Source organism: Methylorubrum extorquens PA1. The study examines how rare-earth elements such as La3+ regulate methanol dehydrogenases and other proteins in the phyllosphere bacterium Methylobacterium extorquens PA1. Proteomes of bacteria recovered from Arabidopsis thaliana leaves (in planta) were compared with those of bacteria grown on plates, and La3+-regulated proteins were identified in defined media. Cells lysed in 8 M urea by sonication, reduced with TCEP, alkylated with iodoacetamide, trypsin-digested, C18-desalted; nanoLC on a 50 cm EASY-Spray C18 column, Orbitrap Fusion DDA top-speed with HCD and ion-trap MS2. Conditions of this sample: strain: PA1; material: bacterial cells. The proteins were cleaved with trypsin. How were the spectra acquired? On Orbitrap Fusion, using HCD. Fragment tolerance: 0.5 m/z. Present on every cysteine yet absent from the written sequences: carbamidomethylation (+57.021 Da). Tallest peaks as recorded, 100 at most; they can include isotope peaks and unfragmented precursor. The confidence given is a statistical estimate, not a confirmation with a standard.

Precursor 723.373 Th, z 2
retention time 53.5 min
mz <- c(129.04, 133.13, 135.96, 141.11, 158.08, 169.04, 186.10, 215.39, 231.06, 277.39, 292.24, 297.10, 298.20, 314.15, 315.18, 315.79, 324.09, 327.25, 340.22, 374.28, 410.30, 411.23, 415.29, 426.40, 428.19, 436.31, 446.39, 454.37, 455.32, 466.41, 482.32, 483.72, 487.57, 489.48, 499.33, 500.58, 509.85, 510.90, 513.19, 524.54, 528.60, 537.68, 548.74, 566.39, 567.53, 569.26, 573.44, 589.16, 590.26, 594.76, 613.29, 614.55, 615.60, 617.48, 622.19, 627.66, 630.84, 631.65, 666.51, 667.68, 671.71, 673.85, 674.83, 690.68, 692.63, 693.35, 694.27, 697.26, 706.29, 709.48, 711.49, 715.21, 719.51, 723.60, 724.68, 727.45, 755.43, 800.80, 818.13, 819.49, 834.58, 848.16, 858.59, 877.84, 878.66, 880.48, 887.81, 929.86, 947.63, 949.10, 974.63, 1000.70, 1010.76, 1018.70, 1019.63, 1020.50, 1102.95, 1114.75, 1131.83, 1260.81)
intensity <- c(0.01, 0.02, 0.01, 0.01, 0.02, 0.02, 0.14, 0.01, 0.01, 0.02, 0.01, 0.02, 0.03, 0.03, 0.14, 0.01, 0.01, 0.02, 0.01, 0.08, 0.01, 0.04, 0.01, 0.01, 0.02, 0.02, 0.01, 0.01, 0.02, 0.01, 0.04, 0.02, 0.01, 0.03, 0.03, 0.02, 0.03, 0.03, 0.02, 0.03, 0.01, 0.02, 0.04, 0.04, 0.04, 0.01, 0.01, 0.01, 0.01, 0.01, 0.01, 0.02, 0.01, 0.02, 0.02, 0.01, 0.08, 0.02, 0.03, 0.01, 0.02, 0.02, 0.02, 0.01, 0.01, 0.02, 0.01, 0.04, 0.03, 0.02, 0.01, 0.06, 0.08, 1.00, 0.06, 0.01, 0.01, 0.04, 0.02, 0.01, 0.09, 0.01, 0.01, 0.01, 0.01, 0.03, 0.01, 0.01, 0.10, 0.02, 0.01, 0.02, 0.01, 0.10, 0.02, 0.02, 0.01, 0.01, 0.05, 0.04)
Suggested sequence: NAELALDMVDRAK
Confidence: 99%
Mods: none
Molecular formula: C60H104N18O21S
Monoisotopic mass: 1444.7344 Da
Intensity explained: 35%
Backbone bonds with an ion: 10 of 12
Precursor neutral mass: 1444.731 Da
Interpreted peaks:
186.10	b2
298.20	b3-NH3
315.18	b3
374.28	y3
410.30	b4-H2O
411.23	b4-NH3
428.19	b4
482.32	b5-NH3
489.48	y4
499.33	b5
509.85	y9(2+)
566.39	y10(2+)
630.84	y11(2+)
666.51	y12(2+)
709.48	b7-H2O
719.51	y6
727.45	b7
834.58	y7
858.59	b8
947.63	y8
1018.70	y9
1019.63	y9 iso1
1114.75	y10-NH3
1131.83	y10
1260.81	y11